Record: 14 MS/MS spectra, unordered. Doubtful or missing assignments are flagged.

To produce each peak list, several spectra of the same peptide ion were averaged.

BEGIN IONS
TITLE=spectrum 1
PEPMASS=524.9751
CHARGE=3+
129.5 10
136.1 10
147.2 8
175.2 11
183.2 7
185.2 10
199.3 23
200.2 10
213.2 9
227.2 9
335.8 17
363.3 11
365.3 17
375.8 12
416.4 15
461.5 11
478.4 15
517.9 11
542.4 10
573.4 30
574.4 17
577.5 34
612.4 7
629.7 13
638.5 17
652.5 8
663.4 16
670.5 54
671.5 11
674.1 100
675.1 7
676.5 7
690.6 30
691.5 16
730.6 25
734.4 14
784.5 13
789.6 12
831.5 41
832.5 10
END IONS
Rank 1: LNHLVLVNPPITDK
Confidence: high, 99%
Formula: C72H121N19O20
Assignments: y6 at 670.5, b5 at 577.5, y5 at 573.4, b6 at 690.6, y13^2+ at 730.6, y6^2+ at 335.8, b3 at 365.3, b6 13C at 691.5, b4 at 478.4, y7 at 784.5, b7 at 789.6, y3 at 363.3, y6 13C at 671.5, y6-H2O at 652.5, y1 at 147.2, b3^2+ at 183.2

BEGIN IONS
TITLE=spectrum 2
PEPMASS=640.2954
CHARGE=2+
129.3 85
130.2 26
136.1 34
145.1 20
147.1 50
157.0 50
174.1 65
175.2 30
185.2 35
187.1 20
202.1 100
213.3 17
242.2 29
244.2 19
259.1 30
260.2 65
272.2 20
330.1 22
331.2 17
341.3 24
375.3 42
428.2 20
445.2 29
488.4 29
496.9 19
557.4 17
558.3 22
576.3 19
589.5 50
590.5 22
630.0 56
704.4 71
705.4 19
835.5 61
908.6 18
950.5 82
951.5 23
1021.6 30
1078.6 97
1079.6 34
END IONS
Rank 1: NSGADMDTIDLK
Confidence: high, 99%
Formula: C51H86N14O22S
Assignments: b2 at 202.1, y10 at 1078.6, y8 at 950.5, y6 at 704.4, a2 at 174.1, y2 at 260.2, y7 at 835.5, y5 at 589.5, y1 at 147.1, y3 at 375.3, b2-NH3 at 185.2, y10 13C at 1079.6, y9 at 1021.6, b3 at 259.1, b5 at 445.2, y2-H2O or b3-NH3 at 242.2, y4 at 488.4, y8 13C at 951.5, b4 at 330.1, b6-H2O at 558.3, y5 13C at 590.5, b5-NH3 at 428.2, y6 13C at 705.4, b6 at 576.3

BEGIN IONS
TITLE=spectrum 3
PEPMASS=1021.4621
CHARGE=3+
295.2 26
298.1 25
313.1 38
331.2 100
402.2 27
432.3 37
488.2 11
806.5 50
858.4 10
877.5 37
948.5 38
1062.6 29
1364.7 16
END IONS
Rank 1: MMPLSQTDFSPSQFTSSQNAAADSTTPSK
Confidence: fairly high, 90%
Formula: C128H200N34O49S2
Assignments: y3 at 331.2, y8 at 806.5, y10 at 948.5, y9 at 877.5, y4 at 432.3, y11 at 1062.6, y14 at 1364.7

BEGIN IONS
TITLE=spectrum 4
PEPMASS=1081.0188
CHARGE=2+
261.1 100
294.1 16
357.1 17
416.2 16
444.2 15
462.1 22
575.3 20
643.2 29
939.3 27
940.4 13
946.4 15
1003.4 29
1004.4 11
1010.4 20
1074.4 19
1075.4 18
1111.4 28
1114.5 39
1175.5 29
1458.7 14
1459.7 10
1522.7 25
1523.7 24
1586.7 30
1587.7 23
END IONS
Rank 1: LFINSPGGSITAGM(ox)GVYDAM(ox)K
Confidence: fairly high, 90%
Formula: C94H149N23O31S2
Assignments: b2 at 261.1, y16 at 1586.7, y5 at 643.2, y11 at 1175.5, y9 at 1003.4, y16 13C at 1587.7, y4-H2O at 462.1, b5 at 575.3, y10 at 1074.4, b3-NH3 at 357.1, y2 at 294.1, y8 at 946.4, y9 13C at 1004.4

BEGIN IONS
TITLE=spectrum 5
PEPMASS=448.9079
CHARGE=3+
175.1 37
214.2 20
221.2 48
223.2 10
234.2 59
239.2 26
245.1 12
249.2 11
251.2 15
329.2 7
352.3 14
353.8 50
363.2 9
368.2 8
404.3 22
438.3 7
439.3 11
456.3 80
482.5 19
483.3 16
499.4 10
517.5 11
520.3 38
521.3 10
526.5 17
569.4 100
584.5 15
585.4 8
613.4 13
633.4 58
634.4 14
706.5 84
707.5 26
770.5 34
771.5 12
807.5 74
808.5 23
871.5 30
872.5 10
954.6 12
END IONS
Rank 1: LVNFTHLM(ox)PTR
Confidence: fairly high, 95%
Formula: C60H97N17O16S
Assignments: b4-H2O at 456.3, b7-H2O at 807.5, y5 at 633.4, y4 at 520.3, y1 at 175.1, y6 at 770.5, y7 at 871.5, b7-H2O 13C at 808.5, b7-H2O^2+ at 404.3, b9-H2O^2+ at 526.5, y5 13C at 634.4, b8-H2O at 954.6, y6 13C at 771.5, y7 13C at 872.5, y4 13C at 521.3

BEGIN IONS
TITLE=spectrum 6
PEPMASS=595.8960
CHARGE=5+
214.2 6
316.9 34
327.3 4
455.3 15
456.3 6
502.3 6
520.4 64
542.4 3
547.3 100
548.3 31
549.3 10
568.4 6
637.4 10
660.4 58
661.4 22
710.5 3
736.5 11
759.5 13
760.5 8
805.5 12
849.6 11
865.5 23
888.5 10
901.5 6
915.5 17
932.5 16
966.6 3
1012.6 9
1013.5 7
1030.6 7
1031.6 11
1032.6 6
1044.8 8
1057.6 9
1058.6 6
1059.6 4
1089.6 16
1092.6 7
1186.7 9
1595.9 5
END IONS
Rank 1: NRM(ox)EIVELQDHPFYVGVQFHPEFK
Confidence: fairly high, 90%
Formula: C137H199N35O38S
Assignments: b4 at 547.3, y4 at 520.4, b5 at 660.4, b4 13C at 548.3, b5 13C at 661.4, y7 at 932.5, b6 at 759.5, y8 at 1031.6, b7 at 888.5, b6 13C at 760.5, y17^2+ at 1044.8, y4-H2O at 502.3, y8 13C at 1032.6

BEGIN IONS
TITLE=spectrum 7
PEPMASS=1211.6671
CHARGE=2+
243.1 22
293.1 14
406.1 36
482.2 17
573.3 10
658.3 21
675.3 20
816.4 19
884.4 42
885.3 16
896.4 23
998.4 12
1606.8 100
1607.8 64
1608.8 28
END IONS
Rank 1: LAIIEYIPLLASQLGVGFFDDK
Confidence: low, 60%
Assignments: y15 at 1606.8, y15 13C at 1607.8, y8 at 884.4, b8-NH3 at 896.4, a6 at 675.3, b7 at 816.4, y8 13C at 885.3, a9 at 998.4

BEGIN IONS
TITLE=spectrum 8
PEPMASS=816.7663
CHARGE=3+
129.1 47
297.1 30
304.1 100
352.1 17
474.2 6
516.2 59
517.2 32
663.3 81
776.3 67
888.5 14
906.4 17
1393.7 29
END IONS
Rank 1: LINSLMAEGKPYEILLFPDER
Confidence: fairly high, 90%
Formula: C112H178N26O33S
Assignments: y2 at 304.1, y5 at 663.3, y6 at 776.3, y4 at 516.2, y15^2+ at 888.5

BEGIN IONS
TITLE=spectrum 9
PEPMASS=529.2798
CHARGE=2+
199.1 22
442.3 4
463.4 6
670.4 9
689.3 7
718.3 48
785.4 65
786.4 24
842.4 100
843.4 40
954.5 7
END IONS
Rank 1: NTGPEDVVVK
Confidence: low, 60%
Assignments: y8 at 842.4, y7 at 785.4, y8 13C at 843.4, y7 13C at 786.4, b2-NH3 at 199.1, y6-H2O at 670.4, y9-H2O^2+ at 463.4

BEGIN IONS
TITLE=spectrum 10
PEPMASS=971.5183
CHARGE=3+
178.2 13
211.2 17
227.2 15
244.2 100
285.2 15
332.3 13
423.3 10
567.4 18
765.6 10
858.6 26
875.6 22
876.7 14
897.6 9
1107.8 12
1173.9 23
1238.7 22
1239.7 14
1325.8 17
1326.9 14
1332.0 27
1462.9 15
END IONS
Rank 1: LHFAEPITEAEVIHSSLQVDEPLIPK
Confidence: low, 60%
Assignments: y2 at 244.2, y24^2+ at 1332.0, b21^2+ at 1173.9, y11 at 1238.7, y5 at 567.4, y12 at 1325.8, y2-NH3 at 227.2, y13 at 1462.9, y12 13C at 1326.9, y11 13C at 1239.7

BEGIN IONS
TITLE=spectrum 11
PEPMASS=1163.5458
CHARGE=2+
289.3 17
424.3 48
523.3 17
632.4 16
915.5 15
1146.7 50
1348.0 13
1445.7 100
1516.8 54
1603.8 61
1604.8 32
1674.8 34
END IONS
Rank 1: LYFVEASASPDDQIMC(cam)PLNR
Confidence: fairly high, 90%
Formula: C101H156N26O33S2
Assignments: y12 at 1445.7, y14 at 1603.8, y13 at 1516.8, y9 at 1146.7, b3 at 424.3, y15 at 1674.8, y14 13C at 1604.8, b4 at 523.3, y2 at 289.3

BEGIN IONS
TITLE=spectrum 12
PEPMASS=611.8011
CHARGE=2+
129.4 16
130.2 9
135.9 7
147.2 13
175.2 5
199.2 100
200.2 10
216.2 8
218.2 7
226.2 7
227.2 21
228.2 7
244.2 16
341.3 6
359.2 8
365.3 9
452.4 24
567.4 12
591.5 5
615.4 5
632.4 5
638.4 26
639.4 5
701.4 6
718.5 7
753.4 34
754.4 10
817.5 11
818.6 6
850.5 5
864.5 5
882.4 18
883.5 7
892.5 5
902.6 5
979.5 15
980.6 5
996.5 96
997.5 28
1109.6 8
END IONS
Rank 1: LINEDADSFAK
Confidence: high, 99%
Formula: C53H83N13O20
Assignments: a2 at 199.2, y9 at 996.5, y7 at 753.4, y9 13C at 997.5, y6 at 638.4, y4 or b4-H2O at 452.4, b2 at 227.2, y8 at 882.4, y9-NH3 at 979.5, y1 at 147.2, y5 at 567.4, y3 at 365.3, y10 at 1109.6, y2 at 218.2, y8 13C at 883.5, b3 at 341.3, y8-H2O at 864.5, y9-NH3 13C at 980.6

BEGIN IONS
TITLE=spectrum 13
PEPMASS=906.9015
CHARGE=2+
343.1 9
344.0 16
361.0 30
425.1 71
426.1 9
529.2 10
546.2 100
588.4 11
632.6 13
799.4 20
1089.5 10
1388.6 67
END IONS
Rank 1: M(ox)NYPTTDADLEPSQSK
Confidence: low, 60%
Assignments: y5 at 546.2, b3 at 425.1, y13 at 1388.6, y3-H2O at 344.0, y10 at 1089.5, y5-NH3 at 529.2, b3 13C at 426.1

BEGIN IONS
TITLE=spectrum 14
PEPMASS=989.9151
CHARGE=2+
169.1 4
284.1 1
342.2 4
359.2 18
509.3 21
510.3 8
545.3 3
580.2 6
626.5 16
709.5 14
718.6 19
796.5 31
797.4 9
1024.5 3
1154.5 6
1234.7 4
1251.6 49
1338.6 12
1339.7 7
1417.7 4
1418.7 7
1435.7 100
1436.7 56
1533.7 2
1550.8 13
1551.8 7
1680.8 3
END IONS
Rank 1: NANEDPSPINMSAEC(cam)SSR
Confidence: fairly high, 90%
Formula: C76H123N25O33S2
Assignments: y13 at 1435.7, y13 13C at 1436.7, y11 at 1251.6, y7 at 796.5, y4 at 509.3, y13^2+ at 718.6, y11^2+ at 626.5, y6 at 709.5, y14 at 1550.8, y12 at 1338.6, y4 13C at 510.3, y12 13C at 1339.7, y14 13C at 1551.8, y13-NH3 at 1418.7, y10 at 1154.5, y13-H2O at 1417.7, b2-NH3 at 169.1, y11-NH3 at 1234.7, y9-NH3 at 1024.5, y14-NH3 at 1533.7

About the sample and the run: The biological material was derived from Zea mays. Ion dissociation was performed by HCD. Fragment tolerance: 0.5 m/z.